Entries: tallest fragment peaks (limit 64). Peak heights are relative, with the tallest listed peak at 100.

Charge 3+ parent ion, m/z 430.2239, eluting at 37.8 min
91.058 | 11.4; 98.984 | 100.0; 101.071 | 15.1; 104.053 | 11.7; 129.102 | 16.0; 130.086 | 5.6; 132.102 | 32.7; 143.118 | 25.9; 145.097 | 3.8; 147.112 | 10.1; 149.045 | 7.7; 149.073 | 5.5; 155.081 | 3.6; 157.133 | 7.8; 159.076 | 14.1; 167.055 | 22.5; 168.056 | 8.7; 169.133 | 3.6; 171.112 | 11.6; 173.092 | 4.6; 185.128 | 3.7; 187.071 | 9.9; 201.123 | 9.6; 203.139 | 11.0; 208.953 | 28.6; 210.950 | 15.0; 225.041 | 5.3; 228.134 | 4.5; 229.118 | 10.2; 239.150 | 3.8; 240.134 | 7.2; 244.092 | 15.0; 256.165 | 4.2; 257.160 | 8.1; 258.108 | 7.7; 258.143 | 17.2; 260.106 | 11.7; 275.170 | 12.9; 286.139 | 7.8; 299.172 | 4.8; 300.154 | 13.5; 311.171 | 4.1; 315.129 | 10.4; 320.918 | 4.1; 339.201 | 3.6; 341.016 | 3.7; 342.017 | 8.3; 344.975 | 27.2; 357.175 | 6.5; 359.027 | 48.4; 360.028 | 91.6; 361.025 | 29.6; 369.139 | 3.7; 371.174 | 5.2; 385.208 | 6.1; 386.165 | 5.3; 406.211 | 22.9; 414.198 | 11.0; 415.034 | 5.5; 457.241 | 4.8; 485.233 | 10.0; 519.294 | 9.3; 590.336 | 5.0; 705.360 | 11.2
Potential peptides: {"AVQDAVDALMQK": "99%"}
Molecular formula: C54H93N15O19S
Monoisotopic mass: 1287.6493 Da
Intensity explained: 24%
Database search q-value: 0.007
Source protein: Ran GTPase-activating protein 1 (RANGAP1, P46060)
Observed mass: 1287.650 Da
What each peak is: y1 (147.112); y2 (275.170); y3 (406.211); y4 (519.294); y5 (590.336); y6 (705.360); b2 (171.112); b3 (299.172); b4 (414.198); b5 (485.233); y1-H2O (129.102); y1-NH3 (130.086); y2-H2O (257.160); y2-NH3 (258.143); a2 (143.118); a5 (457.241); Imm-Q (101.071); Imm-M (104.053)

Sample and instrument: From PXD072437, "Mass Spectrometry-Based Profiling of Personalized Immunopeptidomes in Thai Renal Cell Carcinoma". Sample source (organism): Homo sapiens. Immunopeptidomes of renal cell carcinoma tumours from 13 patients were profiled to find tumour-specific HLA class I ligands and neoantigens. Patient exome sequencing gave personalised protein databases. Peptides were identified by database search and de novo sequencing, and each tumour's peptides were fractionated and run as a fraction series. Recorded for this sample: material: kidney tumour tissue; clinical group: renal cell carcinoma; extract: HLA class I immunopeptides (W6/32 immunoprecipitation); fraction: 4. These are peptides measured without any protease digest. These spectra were measured on Q Exactive HF.